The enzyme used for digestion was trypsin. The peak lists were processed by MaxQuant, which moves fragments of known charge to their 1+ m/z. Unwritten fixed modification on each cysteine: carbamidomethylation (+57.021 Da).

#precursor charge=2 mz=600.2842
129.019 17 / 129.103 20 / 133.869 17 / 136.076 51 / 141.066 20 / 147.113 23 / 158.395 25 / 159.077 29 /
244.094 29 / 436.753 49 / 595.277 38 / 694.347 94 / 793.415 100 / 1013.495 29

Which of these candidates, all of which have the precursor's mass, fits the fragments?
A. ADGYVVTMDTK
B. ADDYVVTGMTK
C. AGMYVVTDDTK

Chosen: A (ADGYVVTMDTK).

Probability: 99%
Ion assignments: 129.10: y1-H2O | 136.08: Y immonium | 147.11: y1 | 159.08: a2 | 244.09: b3 | 595.28: y5 | 694.35: y6 | 793.42: y7 | 1013.50: y9